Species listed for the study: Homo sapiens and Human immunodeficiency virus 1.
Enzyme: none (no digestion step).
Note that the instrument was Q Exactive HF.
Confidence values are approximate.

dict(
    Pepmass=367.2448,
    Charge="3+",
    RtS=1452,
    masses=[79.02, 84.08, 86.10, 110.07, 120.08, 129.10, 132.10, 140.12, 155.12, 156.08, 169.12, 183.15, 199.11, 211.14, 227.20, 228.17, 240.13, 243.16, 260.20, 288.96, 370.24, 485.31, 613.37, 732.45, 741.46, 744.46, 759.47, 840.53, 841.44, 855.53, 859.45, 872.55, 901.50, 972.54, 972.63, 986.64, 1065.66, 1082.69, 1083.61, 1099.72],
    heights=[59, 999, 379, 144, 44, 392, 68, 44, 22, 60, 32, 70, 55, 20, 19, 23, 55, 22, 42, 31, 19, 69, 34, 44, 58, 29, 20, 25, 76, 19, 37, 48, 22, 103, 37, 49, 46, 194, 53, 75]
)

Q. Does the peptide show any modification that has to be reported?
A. No modification to report.

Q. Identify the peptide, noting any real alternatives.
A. KVKEKVQKL
Estimated probability: 0.98

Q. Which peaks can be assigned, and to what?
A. 84.08 = imm. K-NH3, 86.10 = imm. L/I, 1099.72 = prec, 485.31 = b4, 132.10 = y1, 872.55 = y7, 260.20 = y2, 744.46 = y6, 840.53 = b7, 228.17 = b2, 243.16 = b4 2+, 211.14 = b2-NH3, 370.24 = y3-H2O, 855.53 = y7-NH3